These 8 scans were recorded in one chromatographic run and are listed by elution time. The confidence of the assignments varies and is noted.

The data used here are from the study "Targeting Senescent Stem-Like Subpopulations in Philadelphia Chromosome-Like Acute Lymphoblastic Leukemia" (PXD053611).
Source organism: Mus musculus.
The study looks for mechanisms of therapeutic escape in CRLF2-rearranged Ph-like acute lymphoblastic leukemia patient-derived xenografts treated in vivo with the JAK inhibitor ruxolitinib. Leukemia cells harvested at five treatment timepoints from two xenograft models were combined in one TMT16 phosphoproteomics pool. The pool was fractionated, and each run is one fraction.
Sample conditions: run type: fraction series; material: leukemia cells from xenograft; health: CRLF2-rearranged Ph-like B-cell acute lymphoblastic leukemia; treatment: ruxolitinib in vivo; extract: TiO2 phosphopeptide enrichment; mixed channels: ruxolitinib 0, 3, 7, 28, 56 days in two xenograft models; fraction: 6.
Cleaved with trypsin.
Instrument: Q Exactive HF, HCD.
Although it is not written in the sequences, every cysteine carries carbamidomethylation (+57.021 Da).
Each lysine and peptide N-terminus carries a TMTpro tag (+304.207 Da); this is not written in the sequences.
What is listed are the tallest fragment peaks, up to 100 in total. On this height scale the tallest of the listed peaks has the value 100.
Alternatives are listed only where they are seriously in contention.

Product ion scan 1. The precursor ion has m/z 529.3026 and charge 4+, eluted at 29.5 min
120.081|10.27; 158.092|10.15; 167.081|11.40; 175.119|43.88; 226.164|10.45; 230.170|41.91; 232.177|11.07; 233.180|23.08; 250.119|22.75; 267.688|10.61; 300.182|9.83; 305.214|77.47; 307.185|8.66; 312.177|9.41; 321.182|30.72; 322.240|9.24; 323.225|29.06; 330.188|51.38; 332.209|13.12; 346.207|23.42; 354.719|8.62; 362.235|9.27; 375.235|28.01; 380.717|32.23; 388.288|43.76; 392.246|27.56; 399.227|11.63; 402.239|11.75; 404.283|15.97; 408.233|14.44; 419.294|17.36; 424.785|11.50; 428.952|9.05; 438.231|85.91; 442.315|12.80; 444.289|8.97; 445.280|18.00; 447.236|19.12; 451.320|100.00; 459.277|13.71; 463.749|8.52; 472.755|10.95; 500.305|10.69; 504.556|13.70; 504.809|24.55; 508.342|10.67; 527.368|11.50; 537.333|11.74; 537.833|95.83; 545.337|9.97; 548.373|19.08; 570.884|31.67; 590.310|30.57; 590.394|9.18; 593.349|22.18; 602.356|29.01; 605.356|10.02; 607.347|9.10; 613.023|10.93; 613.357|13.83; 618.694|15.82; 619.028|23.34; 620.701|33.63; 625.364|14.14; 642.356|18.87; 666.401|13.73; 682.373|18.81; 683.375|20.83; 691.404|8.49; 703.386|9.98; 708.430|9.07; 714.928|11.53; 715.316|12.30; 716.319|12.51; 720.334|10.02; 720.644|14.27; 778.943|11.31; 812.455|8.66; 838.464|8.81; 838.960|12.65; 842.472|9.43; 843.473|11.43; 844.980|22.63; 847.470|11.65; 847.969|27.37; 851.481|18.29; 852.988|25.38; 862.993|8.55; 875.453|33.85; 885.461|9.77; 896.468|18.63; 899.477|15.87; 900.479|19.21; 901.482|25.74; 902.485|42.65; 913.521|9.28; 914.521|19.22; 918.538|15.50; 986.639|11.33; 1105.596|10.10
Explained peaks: 451.32 y1 +K | 226.16 y1^2 | 442.32 y2^2 +K | 527.37 y4^2 +GL | 570.88 y5^2 +S | 691.40 b3 +RTE | 346.21 b3^2 | 703.39 y7-NH3^2 | 545.34 b2-NH3 | 380.72 b4-H3PO4^2 | 875.45 b5-H3PO4 | 438.23 b5-H3PO4^2 | 504.56 prec-H3PO4^4 | 305.21 tag ion | 504.81 prec-H3PO4^4 iso1
Candidate: RTES(+79.97)DSGLKK picked at isotope +1
Confidence: 0.80
Measured neutral mass: 2113.181 Da (M+1 peak)

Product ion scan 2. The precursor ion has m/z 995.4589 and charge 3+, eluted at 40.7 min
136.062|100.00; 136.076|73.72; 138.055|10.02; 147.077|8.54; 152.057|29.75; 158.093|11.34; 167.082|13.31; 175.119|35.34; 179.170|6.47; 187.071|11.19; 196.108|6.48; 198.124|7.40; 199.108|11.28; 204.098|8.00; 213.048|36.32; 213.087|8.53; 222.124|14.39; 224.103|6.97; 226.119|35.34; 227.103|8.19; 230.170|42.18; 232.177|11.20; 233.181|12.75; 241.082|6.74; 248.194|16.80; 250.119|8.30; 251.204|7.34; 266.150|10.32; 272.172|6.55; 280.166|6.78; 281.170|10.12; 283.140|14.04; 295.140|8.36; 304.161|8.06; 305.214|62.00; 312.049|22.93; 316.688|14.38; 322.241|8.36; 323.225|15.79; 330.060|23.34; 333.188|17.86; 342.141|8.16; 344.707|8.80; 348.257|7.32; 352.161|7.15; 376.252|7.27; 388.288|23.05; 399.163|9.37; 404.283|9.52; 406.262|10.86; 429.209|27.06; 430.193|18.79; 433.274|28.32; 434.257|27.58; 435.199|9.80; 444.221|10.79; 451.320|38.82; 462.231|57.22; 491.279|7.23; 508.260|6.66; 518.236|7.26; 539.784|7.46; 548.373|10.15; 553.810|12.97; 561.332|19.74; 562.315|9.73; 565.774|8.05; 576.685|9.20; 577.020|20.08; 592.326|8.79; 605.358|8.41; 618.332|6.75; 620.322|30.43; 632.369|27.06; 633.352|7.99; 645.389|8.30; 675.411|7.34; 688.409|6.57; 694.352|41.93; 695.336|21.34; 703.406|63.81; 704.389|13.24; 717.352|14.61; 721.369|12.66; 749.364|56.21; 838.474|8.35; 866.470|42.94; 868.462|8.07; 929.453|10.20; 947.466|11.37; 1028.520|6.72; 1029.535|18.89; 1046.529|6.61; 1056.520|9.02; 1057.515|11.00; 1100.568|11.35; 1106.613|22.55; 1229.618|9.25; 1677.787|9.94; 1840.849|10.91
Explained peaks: 175.12 y1 +R | 434.26 b1 +E | 491.28 b2 +G | 620.32 b3 +E | 749.36 b4 +E | 947.47 b6 +PT | 1046.53 b7 +V | 158.09 y1-NH3 | 1677.79 y12-H3PO4 | 1840.85 y13-H3PO4 | 929.45 b6-H2O | 1028.52 b7-H2O | 406.26 a1 | 592.33 a3 | 721.37 a4 | 136.08 Imm-Y | 305.21 tag ion
Candidate: EGEEPTVYSDDEEPKDET(+79.97)AR
Confidence: 0.85
Measured neutral mass: 2983.355 Da
Residues the ladder does not order: P5-T6, Y8-A19

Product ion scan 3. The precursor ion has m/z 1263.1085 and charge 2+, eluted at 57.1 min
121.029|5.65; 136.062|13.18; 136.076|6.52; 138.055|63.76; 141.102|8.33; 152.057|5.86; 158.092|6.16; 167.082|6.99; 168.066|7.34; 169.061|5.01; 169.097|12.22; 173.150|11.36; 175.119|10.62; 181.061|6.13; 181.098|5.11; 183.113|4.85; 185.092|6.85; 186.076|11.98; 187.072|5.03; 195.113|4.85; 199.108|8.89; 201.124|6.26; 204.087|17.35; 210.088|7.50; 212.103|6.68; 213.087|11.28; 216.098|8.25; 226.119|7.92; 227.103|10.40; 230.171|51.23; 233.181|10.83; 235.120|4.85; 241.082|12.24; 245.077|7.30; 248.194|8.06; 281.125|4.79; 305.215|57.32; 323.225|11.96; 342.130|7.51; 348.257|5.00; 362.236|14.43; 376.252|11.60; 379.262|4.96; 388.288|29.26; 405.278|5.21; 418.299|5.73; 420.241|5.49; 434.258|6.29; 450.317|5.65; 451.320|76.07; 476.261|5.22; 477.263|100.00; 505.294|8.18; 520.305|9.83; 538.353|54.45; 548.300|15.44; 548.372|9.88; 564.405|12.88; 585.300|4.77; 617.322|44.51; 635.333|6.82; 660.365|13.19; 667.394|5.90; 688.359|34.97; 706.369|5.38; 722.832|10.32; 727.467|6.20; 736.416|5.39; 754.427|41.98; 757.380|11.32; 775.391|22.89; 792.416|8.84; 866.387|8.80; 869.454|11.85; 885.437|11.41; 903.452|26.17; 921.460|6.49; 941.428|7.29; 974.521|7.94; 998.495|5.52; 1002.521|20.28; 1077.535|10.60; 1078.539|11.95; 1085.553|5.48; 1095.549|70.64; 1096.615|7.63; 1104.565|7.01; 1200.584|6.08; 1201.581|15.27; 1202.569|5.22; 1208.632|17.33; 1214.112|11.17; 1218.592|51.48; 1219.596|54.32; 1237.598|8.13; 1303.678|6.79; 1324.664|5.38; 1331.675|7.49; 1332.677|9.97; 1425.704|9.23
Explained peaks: 451.32 y1 +K | 538.35 y2 +S | 667.39 y3 +E | 754.43 y4 +S | 869.45 y5 +D | 998.50 y6 +E | 1095.55 y7 +P | 1208.63 y8 +I | 362.24 b1 +G | 477.26 b2 +D | 548.30 b3 +A | 635.33 b4 +S | 706.37 b5 +A | 736.42 y4-H2O | 1077.54 y7-H2O | 617.32 b4-H2O | 688.36 b5-H2O | 775.39 b6-H3PO4 | 903.45 b7-H3PO4 | 1002.52 b8-H3PO4 | 1218.59 b10-H3PO4 | 1331.68 b11-H3PO4 | 520.31 a3 | 183.11 int. VT-H2O | 187.07 int. DA | 199.11 int. PE-CO | 201.12 int. VT | 227.10 int. PE | 245.08 int. ED | 342.13 int. PED | 305.22 tag ion | 1078.54 y7-H2O iso1 | 1219.60 b10-H3PO4 iso1 | 1332.68 b11-H3PO4 iso1
Candidate: GDASAS(+79.97)QVTDIPEDSESK picked at isotope +1
Confidence: 0.85
Other possibilities: GDASASQVT(+79.97)DIPEDSESK picked at isotope +1 (0.15)
Species: Mus musculus
Measured neutral mass: 2524.202 Da (M+1 peak)
Residues the ladder does not order: S6-D10

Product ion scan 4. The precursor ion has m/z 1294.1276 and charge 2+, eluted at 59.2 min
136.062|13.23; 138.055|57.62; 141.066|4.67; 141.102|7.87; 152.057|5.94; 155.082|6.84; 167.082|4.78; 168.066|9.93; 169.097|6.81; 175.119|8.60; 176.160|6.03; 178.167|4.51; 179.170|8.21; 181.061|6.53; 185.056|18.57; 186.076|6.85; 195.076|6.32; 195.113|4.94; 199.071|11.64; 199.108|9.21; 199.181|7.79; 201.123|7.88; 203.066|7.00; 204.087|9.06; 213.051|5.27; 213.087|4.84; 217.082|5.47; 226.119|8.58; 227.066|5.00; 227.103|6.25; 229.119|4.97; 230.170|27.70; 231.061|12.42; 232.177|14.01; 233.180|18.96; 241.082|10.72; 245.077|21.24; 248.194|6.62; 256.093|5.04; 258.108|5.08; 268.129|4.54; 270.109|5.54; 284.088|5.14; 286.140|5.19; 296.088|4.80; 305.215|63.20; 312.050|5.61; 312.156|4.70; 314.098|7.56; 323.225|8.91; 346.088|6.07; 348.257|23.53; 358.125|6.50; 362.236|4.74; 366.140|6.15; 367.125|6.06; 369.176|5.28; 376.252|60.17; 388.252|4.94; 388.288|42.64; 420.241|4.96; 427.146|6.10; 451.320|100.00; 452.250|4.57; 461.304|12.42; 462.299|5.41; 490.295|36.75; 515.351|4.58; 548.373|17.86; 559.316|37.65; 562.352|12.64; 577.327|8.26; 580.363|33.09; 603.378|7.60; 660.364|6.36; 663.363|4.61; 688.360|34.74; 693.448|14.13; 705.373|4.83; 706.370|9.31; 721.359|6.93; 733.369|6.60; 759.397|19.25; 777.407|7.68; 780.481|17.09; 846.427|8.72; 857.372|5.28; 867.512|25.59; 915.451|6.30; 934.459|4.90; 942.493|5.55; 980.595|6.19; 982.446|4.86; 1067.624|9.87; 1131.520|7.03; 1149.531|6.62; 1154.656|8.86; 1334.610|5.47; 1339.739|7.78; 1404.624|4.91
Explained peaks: 451.32 y1 +K | 580.36 y2 +E | 693.45 y3 +L | 780.48 y4 +S | 867.51 y5 +S | 980.60 y6 +L | 1067.62 y7 +S | 1154.66 y8 +S | 1339.74 y10 +GQ | 376.25 b1 +A | 490.30 b2 +N | 577.33 b3 +S | 706.37 b4 +E | 777.41 b5 +A | 562.35 y2-H2O | 559.32 b3-H2O | 688.36 b4-H2O | 759.40 b5-H2O | 846.43 b6-H3PO4 | 1149.53 b9-H3PO4 | 1334.61 b11-H3PO4 | 348.26 a1 | 462.30 a2 | 199.07 int. SE-H2O | 201.12 int. SL | 217.08 int. SE | 305.22 tag ion
Candidate: ANSEAS(+79.97)SSEGQSSLSSLEK picked at isotope +1
Confidence: 0.45
Other possibilities: ANS(+79.97)EASSSEGQSSLSSLEK picked at isotope +1 (0.35); ANSEASS(+79.97)SEGQSSLSSLEK picked at isotope +1 (0.10)
Species: Mus musculus
Measured neutral mass: 2586.241 Da (M+1 peak)

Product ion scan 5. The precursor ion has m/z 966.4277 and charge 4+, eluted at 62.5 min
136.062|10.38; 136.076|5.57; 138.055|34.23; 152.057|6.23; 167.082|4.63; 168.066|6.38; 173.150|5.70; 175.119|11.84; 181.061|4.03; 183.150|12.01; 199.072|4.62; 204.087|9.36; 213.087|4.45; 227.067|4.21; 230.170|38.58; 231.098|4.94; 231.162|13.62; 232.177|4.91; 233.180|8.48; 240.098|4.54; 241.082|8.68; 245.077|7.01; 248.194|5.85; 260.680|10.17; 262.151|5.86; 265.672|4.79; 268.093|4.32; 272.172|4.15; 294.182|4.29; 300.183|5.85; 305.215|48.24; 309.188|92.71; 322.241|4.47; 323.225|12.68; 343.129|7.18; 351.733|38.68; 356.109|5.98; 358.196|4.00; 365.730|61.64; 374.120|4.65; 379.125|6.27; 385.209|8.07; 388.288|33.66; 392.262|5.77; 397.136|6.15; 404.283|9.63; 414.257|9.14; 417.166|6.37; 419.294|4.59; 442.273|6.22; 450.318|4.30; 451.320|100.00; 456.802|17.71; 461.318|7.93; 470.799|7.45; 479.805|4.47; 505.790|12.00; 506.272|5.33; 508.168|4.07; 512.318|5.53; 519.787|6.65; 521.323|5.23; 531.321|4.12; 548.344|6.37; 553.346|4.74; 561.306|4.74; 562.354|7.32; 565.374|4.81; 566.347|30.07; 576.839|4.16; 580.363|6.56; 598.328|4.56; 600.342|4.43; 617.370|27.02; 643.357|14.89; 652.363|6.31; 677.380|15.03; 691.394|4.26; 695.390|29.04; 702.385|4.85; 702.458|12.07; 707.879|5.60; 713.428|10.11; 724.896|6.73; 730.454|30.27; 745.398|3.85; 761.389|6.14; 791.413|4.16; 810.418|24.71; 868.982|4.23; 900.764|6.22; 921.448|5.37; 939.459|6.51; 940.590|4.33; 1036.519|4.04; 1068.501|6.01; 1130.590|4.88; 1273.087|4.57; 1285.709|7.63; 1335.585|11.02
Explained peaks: 451.32 y1 +K | 566.35 y2 +D | 695.39 y3 +E | 810.42 y4 +D | 939.46 y5 +E | 1068.50 y6 +E | 461.32 b1 +R | 231.16 b1^2 | 548.34 b2 +S | 519.79 b6^2 | 677.38 y3-H2O | 921.45 y5-H2O | 531.32 b2-NH3 | 265.67 b2-H2O^2 | 617.37 b3-H3PO4 | 309.19 b3-H3PO4^2 | 730.45 b4-H3PO4 | 365.73 b4-H3PO4^2 | 414.26 b5-H3PO4^2 | 940.59 b6-H3PO4 | 470.80 b6-H3PO4^2 | 521.32 b7-H3PO4^2 | 561.31 b7-H2O^2 | 1285.71 b9-H3PO4 | 643.36 b9-H3PO4^2 | 707.88 b10-H3PO4^2 | 213.09 int. TE-H2O | 227.07 int. ED-H2O | 231.10 int. TE | 245.08 int. ED | 356.11 int. EDE-H2O | 374.12 int. EDE | 562.35 int. EK | 691.39 int. EKE | 305.22 tag ion
Candidate: RSS(+79.97)LPITEDEKEEES(+79.97)S(+79.97)EEEDEDK
Confidence: 0.90
Other possibilities: RS(+79.97)SLPITEDEKEEES(+79.97)S(+79.97)EEEDEDK (0.10)
Species: Mus musculus
Measured neutral mass: 3861.682 Da
Residues the ladder does not order: S3-I6, T7-E17

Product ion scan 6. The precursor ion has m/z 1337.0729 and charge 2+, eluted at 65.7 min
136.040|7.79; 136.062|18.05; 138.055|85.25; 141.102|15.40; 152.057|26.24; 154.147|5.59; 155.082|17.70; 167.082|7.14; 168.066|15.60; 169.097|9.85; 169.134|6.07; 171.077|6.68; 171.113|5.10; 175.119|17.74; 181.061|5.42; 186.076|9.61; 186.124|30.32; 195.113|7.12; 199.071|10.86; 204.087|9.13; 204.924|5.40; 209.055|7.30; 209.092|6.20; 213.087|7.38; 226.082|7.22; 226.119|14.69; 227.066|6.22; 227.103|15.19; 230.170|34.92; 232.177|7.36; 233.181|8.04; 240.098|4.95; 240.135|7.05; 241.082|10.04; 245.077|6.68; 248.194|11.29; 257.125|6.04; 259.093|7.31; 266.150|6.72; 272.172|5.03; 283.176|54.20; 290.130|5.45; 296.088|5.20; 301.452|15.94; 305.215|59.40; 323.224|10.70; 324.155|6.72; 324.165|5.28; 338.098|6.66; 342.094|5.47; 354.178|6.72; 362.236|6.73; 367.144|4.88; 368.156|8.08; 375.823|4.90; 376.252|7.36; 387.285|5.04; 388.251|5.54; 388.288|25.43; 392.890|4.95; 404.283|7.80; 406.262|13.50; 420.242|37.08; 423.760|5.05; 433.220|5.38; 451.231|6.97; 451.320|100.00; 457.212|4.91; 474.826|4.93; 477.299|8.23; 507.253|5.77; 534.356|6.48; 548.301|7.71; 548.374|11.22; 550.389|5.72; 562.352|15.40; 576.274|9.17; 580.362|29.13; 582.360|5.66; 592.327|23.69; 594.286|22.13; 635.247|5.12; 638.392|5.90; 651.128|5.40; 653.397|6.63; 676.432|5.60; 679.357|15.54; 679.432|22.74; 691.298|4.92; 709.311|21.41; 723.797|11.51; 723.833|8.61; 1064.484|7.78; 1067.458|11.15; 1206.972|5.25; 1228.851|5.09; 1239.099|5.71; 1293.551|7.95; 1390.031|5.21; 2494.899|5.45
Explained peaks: 451.32 y1 +K | 580.36 y2 +E | 679.43 y3 +V | 406.26 b1 +T | 477.30 b2 +A | 592.33 b3 +D | 679.36 b4 +S | 562.35 y2-H2O | 305.22 tag ion
Candidate: TADSS(+79.97)S(+79.97)SEDEEEYVVEK picked at isotope +1
Confidence: 0.25
Other possibilities: TADSS(+79.97)SS(+79.97)EDEEEYVVEK picked at isotope +1 (0.20); TADSSS(+79.97)S(+79.97)EDEEEYVVEK picked at isotope +1 (0.10); TADSS(+79.97)SSEDEEEY(+79.97)VVEK picked at isotope +1 (0.10)
Measured neutral mass: 2672.131 Da (M+1 peak)

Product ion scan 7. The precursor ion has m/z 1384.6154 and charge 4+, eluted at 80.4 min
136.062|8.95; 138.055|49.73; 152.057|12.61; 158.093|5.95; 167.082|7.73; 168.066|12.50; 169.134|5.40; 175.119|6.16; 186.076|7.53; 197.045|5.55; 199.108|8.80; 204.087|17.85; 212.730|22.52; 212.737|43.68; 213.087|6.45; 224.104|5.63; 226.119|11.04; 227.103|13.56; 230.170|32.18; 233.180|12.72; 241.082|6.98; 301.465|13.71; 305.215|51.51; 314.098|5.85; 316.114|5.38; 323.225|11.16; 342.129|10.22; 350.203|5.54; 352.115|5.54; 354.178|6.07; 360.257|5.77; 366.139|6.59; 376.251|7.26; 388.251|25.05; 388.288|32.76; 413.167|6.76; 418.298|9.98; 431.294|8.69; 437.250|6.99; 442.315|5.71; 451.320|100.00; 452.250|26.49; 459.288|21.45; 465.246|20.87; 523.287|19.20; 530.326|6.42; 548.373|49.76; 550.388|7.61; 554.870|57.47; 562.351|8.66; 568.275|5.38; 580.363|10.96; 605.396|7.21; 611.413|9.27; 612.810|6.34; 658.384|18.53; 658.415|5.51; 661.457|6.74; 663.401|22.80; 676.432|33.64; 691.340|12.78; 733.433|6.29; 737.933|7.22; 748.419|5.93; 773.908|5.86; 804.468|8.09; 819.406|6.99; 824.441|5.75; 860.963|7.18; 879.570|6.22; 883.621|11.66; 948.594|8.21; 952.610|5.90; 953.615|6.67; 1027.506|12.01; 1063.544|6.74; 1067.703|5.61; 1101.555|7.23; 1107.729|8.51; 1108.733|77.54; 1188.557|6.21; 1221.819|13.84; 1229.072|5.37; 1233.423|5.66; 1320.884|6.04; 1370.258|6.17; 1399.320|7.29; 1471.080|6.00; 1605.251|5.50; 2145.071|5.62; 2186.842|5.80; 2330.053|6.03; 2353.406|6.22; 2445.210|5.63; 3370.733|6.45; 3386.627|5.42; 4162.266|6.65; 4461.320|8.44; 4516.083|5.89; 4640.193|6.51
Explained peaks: 451.32 y1 +K | 883.62 y2 +K | 442.32 y2^2 | 1108.73 y4 +PQ | 554.87 y4^2 | 1221.82 y5 +I | 611.41 y5^2 | 1320.88 y6 +V | 452.25 b1 +M(+15.99) | 523.29 b2 +A | 737.93 b8^2 | 459.29 b2-CH4SO | 316.11 int. GEE | 305.22 tag ion
Candidate: M(+15.99)APPPKEVEEDS(+79.97)EDEEMS(+79.97)EDEDDS(+79.97)SGEEEVVIPQKK
Confidence: 0.15
Other possibilities: M(+15.99)APPPKEVEEDS(+79.97)EDEEMS(+79.97)EDEDDSS(+79.97)GEEEVVIPQKK (0.15); M(+15.99)APPPKEVEEDS(+79.97)EDEEMSEDEDDS(+79.97)S(+79.97)GEEEVVIPQKK (0.15); M(+15.99)APPPKEVEEDSEDEEMS(+79.97)EDEDDS(+79.97)S(+79.97)GEEEVVIPQKK (0.10)
Measured neutral mass: 5534.432 Da

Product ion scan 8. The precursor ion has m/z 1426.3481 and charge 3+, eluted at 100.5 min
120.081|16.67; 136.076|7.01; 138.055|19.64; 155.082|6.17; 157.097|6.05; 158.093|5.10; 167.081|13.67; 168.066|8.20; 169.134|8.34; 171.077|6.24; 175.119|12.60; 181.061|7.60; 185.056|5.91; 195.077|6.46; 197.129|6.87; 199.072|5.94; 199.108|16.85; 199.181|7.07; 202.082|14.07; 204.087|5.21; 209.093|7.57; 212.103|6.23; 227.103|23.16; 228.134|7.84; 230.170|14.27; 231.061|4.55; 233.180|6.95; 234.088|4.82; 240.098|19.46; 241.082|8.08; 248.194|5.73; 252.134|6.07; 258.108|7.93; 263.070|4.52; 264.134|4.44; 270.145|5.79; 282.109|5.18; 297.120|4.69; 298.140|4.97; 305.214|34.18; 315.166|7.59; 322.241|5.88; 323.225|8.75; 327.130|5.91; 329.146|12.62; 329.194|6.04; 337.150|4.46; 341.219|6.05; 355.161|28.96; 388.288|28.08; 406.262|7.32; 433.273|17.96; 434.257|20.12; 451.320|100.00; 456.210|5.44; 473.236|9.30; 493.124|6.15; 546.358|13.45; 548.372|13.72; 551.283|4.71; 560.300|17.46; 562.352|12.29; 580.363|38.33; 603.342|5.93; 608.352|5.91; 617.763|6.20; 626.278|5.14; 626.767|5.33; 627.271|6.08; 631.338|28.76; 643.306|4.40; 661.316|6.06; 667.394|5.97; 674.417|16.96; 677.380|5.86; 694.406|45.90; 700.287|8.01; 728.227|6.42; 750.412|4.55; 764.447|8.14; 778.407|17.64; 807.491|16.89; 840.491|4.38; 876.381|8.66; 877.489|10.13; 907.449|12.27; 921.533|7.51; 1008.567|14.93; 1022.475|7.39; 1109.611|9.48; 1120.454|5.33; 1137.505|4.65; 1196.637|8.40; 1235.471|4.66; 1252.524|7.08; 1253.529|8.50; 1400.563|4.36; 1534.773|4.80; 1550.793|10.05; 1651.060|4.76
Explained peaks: 451.32 y1 +K | 580.36 y2 +E | 694.41 y3 +N | 807.49 y4 +L | 921.53 y5 +N | 1008.57 y6 +S | 1109.61 y7 +T | 1196.64 y8 +S | 1550.79 y11 +PEQ | 434.26 b1 +E | 876.38 b5 | 1120.45 b7 +ED | 1235.47 b8 +D | 562.35 y2-H2O | 677.38 y3-NH3 | 560.30 b3-H3PO4 | 631.34 b4-H3PO4 | 778.41 b5-H3PO4 | 907.45 b6-H3PO4 | 1022.48 b7-H3PO4 | 1137.51 b8-H3PO4 | 1252.52 b9-H3PO4 | 406.26 a1 | 315.17 int. SNL | 337.15 int. PEQ-H2O | 341.22 int. NLL | 355.16 int. PEQ | 493.12 int. DDDM(+15.99) | 120.08 Imm-F | 305.21 tag ion | 1253.53 b9-H3PO4 iso1
Candidate: EGS(+79.97)AFEDDDM(+15.99)LVSTSASNLLLEPEQSTSNLNEK picked at isotope +2
Confidence: 0.95
Species: Mus musculus
Measured neutral mass: 4276.022 Da (M+2 peak)
Residues the ladder does not order: G2-F5, E6-D7, D9-E22, P23-Q25